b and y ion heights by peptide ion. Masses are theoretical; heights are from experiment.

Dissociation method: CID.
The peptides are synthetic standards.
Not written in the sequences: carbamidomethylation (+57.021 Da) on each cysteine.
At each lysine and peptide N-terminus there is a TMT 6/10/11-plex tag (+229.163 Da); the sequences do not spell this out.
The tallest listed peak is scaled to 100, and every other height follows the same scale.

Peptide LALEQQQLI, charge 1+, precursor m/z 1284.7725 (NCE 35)
mz=414.291, h=6, ion=b2;
mz=527.375, h=10, ion=b3;
mz=656.418, h=25, ion=b4;
mz=784.477, h=23, ion=b5;
mz=912.535, h=33, ion=b6;
mz=942.525, h=1, ion=y8;
mz=1040.594, h=77, ion=b7;
mz=1153.678, h=100, ion=b8

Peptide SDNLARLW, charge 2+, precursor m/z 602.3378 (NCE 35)
mz=205.097, h=6, ion=y1;
mz=273.163, h=2, ion=y4^2+;
mz=317.202, h=5, ion=b1;
mz=318.181, h=9, ion=y2;
mz=329.705, h=2, ion=y5^2+;
mz=432.229, h=69, ion=b2;
mz=443.751, h=100, ion=b6^2+;
mz=444.240, h=22, ion=y7^2+;
mz=474.282, h=11, ion=y3;
mz=500.293, h=40, ion=b7^2+;
mz=545.319, h=15, ion=y4;
mz=546.272, h=24, ion=b3;
mz=658.404, h=11, ion=y5;
mz=659.356, h=26, ion=b4;
mz=730.393, h=21, ion=b5;
mz=772.446, h=72, ion=y6;
mz=886.494, h=2, ion=b6;
mz=887.473, h=6, ion=y7;
mz=999.578, h=2, ion=b7

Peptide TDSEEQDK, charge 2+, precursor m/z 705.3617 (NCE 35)
mz=331.218, h=8, ion=b1;
mz=374.706, h=1, ion=y4^2+;
mz=376.276, h=80, ion=y1;
mz=446.245, h=56, ion=b2;
mz=491.303, h=7, ion=y2;
mz=533.277, h=4, ion=b3;
mz=619.361, h=19, ion=y3;
mz=662.319, h=17, ion=b4;
mz=748.404, h=17, ion=y4;
mz=791.362, h=20, ion=b5;
mz=877.446, h=5, ion=y5;
mz=919.421, h=9, ion=b6;
mz=964.478, h=66, ion=y6;
mz=1034.448, h=100, ion=b7;
mz=1079.505, h=13, ion=y7

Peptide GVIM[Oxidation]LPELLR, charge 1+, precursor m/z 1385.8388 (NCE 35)
mz=401.287, h=3, ion=y3;
mz=499.344, h=9, ion=b3;
mz=627.382, h=11, ion=y5;
mz=646.380, h=6, ion=b4;
mz=740.466, h=19, ion=y6;
mz=759.464, h=35, ion=b5;
mz=856.516, h=5, ion=b6;
mz=887.502, h=2, ion=y7;
mz=985.559, h=26, ion=b7;
mz=1000.586, h=6, ion=y8;
mz=1098.643, h=33, ion=b8;
mz=1099.654, h=3, ion=y9;
mz=1211.727, h=100, ion=b9

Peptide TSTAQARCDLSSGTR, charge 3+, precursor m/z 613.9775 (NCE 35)
mz=175.119, h=6, ion=y1;
mz=210.614, h=3, ion=y4^2+;
mz=276.167, h=13, ion=y2;
mz=331.218, h=11, ion=b1;
mz=333.188, h=4, ion=y3;
mz=368.185, h=1, ion=y7^2+;
mz=418.250, h=9, ion=b2;
mz=420.220, h=13, ion=y4;
mz=448.201, h=4, ion=y8^2+;
mz=473.269, h=41, ion=b7^2+;
mz=507.252, h=44, ion=y5;
mz=519.298, h=23, ion=b3;
mz=526.251, h=6, ion=y9^2+;
mz=553.285, h=21, ion=b8^2+;
mz=561.770, h=26, ion=y10^2+;
mz=590.335, h=51, ion=b4;
mz=620.336, h=100, ion=y6;
mz=625.799, h=4, ion=y11^2+;
mz=661.318, h=11, ion=y12^2+;
mz=667.340, h=33, ion=b10^2+;
mz=710.856, h=37, ion=b11^2+;
mz=711.841, h=19, ion=y13^2+;
mz=718.393, h=41, ion=b5;
mz=735.363, h=29, ion=y7;
mz=754.372, h=23, ion=b12^2+;
mz=755.357, h=46, ion=y14^2+;
mz=782.883, h=46, ion=b13^2+;
mz=789.430, h=21, ion=b6;
mz=833.407, h=50, ion=b14^2+;
mz=895.394, h=36, ion=y8;
mz=1105.562, h=4, ion=b8

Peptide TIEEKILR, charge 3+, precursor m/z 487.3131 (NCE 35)
mz=175.119, h=22, ion=y1;
mz=288.203, h=2, ion=y2;
mz=331.218, h=5, ion=b1;
mz=379.776, h=25, ion=y4^2+;
mz=401.287, h=2, ion=y3;
mz=444.302, h=38, ion=b2;
mz=508.819, h=5, ion=y6^2+;
mz=530.326, h=48, ion=b5^2+;
mz=565.361, h=14, ion=y7^2+;
mz=573.345, h=29, ion=b3;
mz=586.868, h=68, ion=b6^2+;
mz=643.410, h=100, ion=b7^2+;
mz=702.387, h=11, ion=b4;
mz=1016.630, h=2, ion=y6;
mz=1129.714, h=2, ion=y7

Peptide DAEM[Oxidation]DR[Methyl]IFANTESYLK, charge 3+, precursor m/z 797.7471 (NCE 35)
mz=326.715, h=2, ion=y3^2+;
mz=345.197, h=31, ion=b1;
mz=376.276, h=50, ion=y1;
mz=416.234, h=8, ion=b2;
mz=434.753, h=4, ion=y5^2+;
mz=485.276, h=4, ion=y6^2+;
mz=489.360, h=43, ion=y2;
mz=542.298, h=4, ion=y7^2+;
mz=545.277, h=33, ion=b3;
mz=577.816, h=4, ion=y8^2+;
mz=619.308, h=12, ion=b8^2+;
mz=651.351, h=9, ion=y9^2+;
mz=652.423, h=31, ion=y3;
mz=654.826, h=13, ion=b9^2+;
mz=692.312, h=10, ion=b4;
mz=707.893, h=15, ion=y10^2+;
mz=711.848, h=12, ion=b10^2+;
mz=739.455, h=100, ion=y4;
mz=762.372, h=29, ion=b11^2+;
mz=792.951, h=4, ion=y11^2+;
mz=807.339, h=22, ion=b5;
mz=826.893, h=39, ion=b12^2+;
mz=850.464, h=17, ion=y12^2+;
mz=868.498, h=30, ion=y5;
mz=870.409, h=24, ion=b13^2+;
mz=923.982, h=26, ion=y13^2+;
mz=951.941, h=21, ion=b14^2+;
mz=969.545, h=25, ion=y6;
mz=977.456, h=13, ion=b6;
mz=988.503, h=5, ion=y14^2+;
mz=1008.483, h=29, ion=b15^2+;
mz=1024.022, h=49, ion=y15^2+;
mz=1083.588, h=16, ion=y7;
mz=1090.540, h=4, ion=b7;
mz=1154.625, h=14, ion=y8;
mz=1237.608, h=3, ion=b8;
mz=1301.694, h=12, ion=y9;
mz=1308.646, h=3, ion=b9;
mz=1414.778, h=7, ion=y10;
mz=1422.688, h=2, ion=b10